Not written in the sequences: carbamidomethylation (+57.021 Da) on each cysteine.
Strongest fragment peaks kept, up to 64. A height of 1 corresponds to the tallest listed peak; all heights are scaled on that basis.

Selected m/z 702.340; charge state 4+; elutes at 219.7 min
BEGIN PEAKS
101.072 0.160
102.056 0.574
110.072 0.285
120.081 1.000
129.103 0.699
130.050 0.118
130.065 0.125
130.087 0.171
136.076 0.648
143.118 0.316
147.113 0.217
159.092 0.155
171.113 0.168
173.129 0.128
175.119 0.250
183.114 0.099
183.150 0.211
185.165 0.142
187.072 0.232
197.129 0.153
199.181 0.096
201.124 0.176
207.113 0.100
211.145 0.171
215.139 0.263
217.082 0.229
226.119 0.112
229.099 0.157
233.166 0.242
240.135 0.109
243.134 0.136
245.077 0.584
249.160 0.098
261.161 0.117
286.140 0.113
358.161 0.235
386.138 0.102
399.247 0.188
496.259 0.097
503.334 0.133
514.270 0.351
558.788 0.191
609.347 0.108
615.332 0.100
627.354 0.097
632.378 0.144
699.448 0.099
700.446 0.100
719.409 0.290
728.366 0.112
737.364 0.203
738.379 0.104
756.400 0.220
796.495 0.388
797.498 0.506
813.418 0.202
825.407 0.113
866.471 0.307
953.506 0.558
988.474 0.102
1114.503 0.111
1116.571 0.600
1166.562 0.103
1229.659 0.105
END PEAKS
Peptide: [+42.0106]-MVM[+15.9949]ISLEGEDGLDEIYSFSESLRK
Certainty: 0.50
Runners-up: [+42.0106]-M[+15.9949]VMISLEGEDGLDEIYSFSESLRK (0.40)
From protein: X-ray repair cross-complementing protein 5 (XRCC5, P13010) | Neutral mass: 2805.331 Da
Peak labels, assuming the first:
  147.113 y1+ +K
  503.334 y4+ +SLR
  632.378 y5+ +E
  719.409 y6+ +S
  866.471 y7+ +F
  953.506 y8+ +S
  1116.571 y9+ +Y
  558.788 y9++
  1229.659 y10+ +I
  615.332 y10++
  737.364 y12++ +DE
  129.103 y1-H2O+
  130.087 y1-NH3+
  728.366 y12-H2O++
  813.418 y14-H2O++
  286.140 internal-DGL
  358.161 internal-LDE
  102.056 immonium E
  120.081 immonium F
  136.076 immonium Y

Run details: Taxon: Homo sapiens. Experimental condition: material: peripheral blood mononuclear cells; treatment: untreated control; extract: cytoplasmic proteins; method: LC-MS/MS, Q Exactive. Cleaved with trypsin. Tandem mass spectra were obtained by HCD.